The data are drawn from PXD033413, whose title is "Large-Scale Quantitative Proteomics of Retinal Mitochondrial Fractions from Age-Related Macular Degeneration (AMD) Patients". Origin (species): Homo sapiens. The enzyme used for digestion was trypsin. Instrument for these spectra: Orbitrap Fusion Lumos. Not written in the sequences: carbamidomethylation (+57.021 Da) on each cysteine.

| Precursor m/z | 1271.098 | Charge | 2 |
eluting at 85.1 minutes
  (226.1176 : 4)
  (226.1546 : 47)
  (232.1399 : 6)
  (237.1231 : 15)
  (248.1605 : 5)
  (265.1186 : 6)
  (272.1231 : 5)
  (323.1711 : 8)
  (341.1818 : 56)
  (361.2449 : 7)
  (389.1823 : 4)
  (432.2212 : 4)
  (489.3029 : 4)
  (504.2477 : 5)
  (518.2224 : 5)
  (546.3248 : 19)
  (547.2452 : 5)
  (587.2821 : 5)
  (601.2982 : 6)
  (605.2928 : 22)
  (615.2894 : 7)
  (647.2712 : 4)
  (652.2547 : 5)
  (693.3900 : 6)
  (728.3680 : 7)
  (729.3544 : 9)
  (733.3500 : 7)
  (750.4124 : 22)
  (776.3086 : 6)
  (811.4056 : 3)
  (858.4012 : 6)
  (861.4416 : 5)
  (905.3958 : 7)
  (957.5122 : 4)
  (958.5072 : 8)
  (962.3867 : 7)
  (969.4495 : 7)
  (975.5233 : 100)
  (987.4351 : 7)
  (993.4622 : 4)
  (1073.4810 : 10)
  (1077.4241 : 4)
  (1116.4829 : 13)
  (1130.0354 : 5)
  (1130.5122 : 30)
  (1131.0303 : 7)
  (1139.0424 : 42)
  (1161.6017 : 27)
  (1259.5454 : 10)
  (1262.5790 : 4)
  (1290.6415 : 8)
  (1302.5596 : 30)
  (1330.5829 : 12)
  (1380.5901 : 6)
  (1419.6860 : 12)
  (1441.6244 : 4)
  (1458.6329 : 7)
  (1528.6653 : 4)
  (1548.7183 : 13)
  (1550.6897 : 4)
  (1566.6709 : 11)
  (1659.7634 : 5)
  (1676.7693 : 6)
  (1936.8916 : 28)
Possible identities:
1) TYPKDPYQEEEWPQGFGQLTK - 0.99
Chemical formula: C117H165N27O37
Calculated monoisotopic mass: 2540.1860 Da
Intensity explained: 75%
Bond coverage: 14 of 20
Protein: Lysosomal acid phosphatase (ACP2, P11117)
Position in protein: 50-70
Species: Homo sapiens
Precursor neutral mass: 2540.181 Da
Explained peaks: [(226.1176, "internal PQ"), (226.1546, "internal PK"), (237.1231, "a2"), (248.1605, "y2"), (265.1186, "b2"), (341.1818, "internal PKD"), (361.2449, "y3"), (389.1823, "internal PYQ"), (489.3029, "y4"), (504.2477, "internal YPKD"), (518.2224, "internal PYQE"), (546.3248, "y5"), (587.2821, "b5-18"), (601.2982, "internal PKDPY"), (605.2928, "b5"), (615.2894, "internal PQGFGQ"), (693.3900, "y6"), (729.3544, "internal PKDPYQ"), (750.4124, "y7"), (776.3086, "internal PYQEEE"), (861.4416, "y8-17"), (957.5122, "y9-18"), (958.5072, "y9-17"), (975.5233, "y9"), (993.4622, "b8"), (1130.0354, "y19-18(2+)"), (1130.5122, "y19-17(2+)"), (1139.0424, "y19(2+)"), (1161.6017, "y10"), (1262.5790, "precursor-17(2+)"), (1290.6415, "y11"), (1380.5901, "b11"), (1419.6860, "y12"), (1548.7183, "y13"), (1566.6709, "b12"), (1659.7634, "y14-17"), (1676.7693, "y14"), (1936.8916, "y16")]